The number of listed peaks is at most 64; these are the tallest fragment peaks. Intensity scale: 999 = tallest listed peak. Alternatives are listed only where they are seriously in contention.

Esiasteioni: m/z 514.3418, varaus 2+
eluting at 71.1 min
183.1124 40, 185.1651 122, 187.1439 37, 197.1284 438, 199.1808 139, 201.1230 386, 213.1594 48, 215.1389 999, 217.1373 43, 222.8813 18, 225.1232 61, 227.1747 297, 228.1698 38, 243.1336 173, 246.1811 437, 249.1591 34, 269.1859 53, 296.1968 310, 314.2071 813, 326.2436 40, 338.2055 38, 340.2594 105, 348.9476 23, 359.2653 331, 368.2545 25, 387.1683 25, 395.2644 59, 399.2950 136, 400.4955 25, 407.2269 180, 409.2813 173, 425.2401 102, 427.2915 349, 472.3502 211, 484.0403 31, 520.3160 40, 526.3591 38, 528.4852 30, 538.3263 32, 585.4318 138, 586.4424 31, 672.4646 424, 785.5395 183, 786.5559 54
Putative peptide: ELLSLILVK, very high, 99%
Mods: none
Molecular formula: C49H90N10O13
Backbone bonds with an ion: 6 of 8
Source protein: Uncharacterized protein (LMXM_09_1510, E9AN04)
Precursor neutral mass: 1026.669 Da
Order not fixed by the main ion series: E1-L2, V8-K9
Annotation: int(LS-H2O) = 183.1124, int(LV-CO) = 185.1651, int(LL-CO) = 199.1808, int(LS) = 201.1230, int(LV) = 213.1594, a2 = 215.1389, b2-H2O = 225.1232, int(LL) = 227.1747, y2-H2O = 228.1698, b2 = 243.1336, y2 = 246.1811, int(LLS-H2O) = 296.1968, int(LLS) = 314.2071, int(ILV) = 326.2436, b3-H2O = 338.2055, int(LIL) = 340.2594, y3 = 359.2653, b4-H2O = 425.2401, int(LLSL) = 427.2915, y4 = 472.3502, b5-H2O = 538.3263, y5 = 585.4318, y6 = 672.4646

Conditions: Organism of origin: Leishmania mexicana MHOM/GT/2001/U1103. Sample details: strain: MHOM/GT/2001/U1103 Cas9 T7; material: flagellar skeletons (axonemes) of promastigotes; genotype: parental (Cas9 T7); extract: detergent- and salt-insoluble flagellar skeleton fraction. For digestion, trypsin was used. Spectra were recorded on Q Exactive using HCD fragmentation.